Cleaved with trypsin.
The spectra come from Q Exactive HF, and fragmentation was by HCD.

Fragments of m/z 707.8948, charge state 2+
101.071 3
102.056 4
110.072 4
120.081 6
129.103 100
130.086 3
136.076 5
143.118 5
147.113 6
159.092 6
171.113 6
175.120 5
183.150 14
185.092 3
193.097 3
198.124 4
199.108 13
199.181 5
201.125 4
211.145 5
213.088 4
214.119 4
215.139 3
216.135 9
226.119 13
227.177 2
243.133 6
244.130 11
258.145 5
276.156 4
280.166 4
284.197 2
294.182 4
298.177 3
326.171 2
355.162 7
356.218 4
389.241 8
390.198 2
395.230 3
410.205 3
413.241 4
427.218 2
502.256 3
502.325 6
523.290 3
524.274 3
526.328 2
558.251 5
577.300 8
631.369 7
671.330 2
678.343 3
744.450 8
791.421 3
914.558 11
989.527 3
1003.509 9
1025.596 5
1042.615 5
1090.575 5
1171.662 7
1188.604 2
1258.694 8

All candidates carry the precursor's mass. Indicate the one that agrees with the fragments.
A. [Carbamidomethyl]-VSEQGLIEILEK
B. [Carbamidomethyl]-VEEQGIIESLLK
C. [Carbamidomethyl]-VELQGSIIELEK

A = [Carbamidomethyl]-VSEQGLIEILEK. Matched b and y fragment ions: 13 for A, 2 for B and 7 for C.

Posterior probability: 0.90
Annotation:
immonium Q 101.071
immonium E 102.056
a1 129.103
y1-NH3 130.086
internal GL-CO 143.118
y1 147.113
internal GL 171.113
internal LI-CO 199.181
internal IE-CO 215.139
a2 216.135
b2-H2O 226.119
internal LI 227.177
internal IE 243.133
b2 244.130
y2-H2O 258.145
y2 276.156
internal GLI 284.197
b3-H2O 355.162
internal LIE 356.218
y3 389.241
internal GLIE 413.241
y4 502.325
b5 558.251
y5 631.369
b6 671.330
y6 744.450
y8 914.558
y9-NH3 1025.596
y9 1042.615
y10 1171.662
y11 1258.694